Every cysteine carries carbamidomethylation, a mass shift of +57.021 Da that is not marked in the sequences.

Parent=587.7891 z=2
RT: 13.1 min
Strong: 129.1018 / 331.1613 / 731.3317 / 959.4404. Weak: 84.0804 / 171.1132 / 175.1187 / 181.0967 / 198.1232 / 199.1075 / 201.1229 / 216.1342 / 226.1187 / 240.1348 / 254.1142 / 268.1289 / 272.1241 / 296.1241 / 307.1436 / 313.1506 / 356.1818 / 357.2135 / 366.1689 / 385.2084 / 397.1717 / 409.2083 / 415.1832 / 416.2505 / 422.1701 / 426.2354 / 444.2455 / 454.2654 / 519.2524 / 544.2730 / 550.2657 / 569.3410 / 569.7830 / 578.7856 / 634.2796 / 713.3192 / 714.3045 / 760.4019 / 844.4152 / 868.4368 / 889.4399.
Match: SKDIPDTQDR
Certainty: very strong, 99%
Monoisotopic mass: 1173.5626 Da; Error: +0.9 ppm; Share of listed intensity explained: 76%; Measured neutral mass: 1173.564 Da; Order not fixed by the main ion series: T7-D9
Marked peaks: immonium K-NH3 at 84.08, y1 at 175.12, b2-H2O at 198.12, b2-NH3 at 199.11, b2 at 216.13, b3-H2O at 313.15, b3 at 331.16, KDI internal at 357.21, y6^2+ at 366.17, a4 at 416.25, b4-H2O at 426.24, b4 at 444.25, KDIP internal at 454.27, y4 at 519.25, y9^2+ at 544.27, prec-H2O^2+ at 578.79, y5 at 634.28, y6-H2O at 713.32, y6-NH3 at 714.30, y6 at 731.33, y7 at 844.42, y8 at 959.44

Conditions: The sample under study is from Lathyrus oleraceus. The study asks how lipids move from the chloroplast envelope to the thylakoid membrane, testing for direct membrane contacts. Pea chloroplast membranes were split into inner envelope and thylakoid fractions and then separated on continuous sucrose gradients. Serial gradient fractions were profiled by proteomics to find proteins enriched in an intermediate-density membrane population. Recorded for this sample: material: chloroplast membrane fraction; extract: sucrose gradient membrane fraction, in-gel tryptic digest. The protease here was trypsin. Analysis was carried out on Orbitrap Eclipse.